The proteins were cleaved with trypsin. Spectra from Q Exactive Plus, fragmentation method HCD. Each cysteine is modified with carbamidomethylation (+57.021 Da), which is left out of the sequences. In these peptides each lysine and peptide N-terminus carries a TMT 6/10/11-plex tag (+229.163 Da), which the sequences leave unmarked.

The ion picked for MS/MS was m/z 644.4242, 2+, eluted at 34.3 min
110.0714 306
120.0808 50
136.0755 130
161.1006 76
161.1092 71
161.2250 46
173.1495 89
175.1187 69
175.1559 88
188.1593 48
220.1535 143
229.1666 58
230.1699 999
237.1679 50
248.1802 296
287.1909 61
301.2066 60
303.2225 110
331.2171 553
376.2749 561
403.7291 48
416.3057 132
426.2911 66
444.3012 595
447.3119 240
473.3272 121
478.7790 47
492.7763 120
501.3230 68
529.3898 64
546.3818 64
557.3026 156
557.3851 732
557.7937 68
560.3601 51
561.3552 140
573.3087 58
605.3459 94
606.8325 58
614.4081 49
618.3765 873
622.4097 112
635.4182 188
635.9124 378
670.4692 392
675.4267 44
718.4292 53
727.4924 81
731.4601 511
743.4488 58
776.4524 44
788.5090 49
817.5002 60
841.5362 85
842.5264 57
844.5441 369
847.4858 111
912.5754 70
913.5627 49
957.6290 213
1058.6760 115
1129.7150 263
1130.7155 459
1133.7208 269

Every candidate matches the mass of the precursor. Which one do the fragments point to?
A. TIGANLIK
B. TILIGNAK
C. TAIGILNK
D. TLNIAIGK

B, sequence TILIGNAK. The counts of b and y ions that match are 7 for A, 14 for B, 4 for C and 7 for D.

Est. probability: 0.99
Labelled peaks: 376.2749 -> y1; 447.3119 -> y2; 561.3552 -> y3; 618.3765 -> y4; 731.4601 -> y5; 844.5441 -> y6; 957.6290 -> y7; 331.2171 -> b1; 444.3012 -> b2; 557.3851 -> b3; 670.4692 -> b4; 727.4924 -> b5; 841.5362 -> b6; 912.5754 -> b7; 426.2911 -> b2-H2O; 303.2225 -> a1; 416.3057 -> a2; 529.3898 -> a3; 635.4182 -> precursor-H2O++; 635.9124 -> precursor-NH3++; 230.1699 -> cleaved tag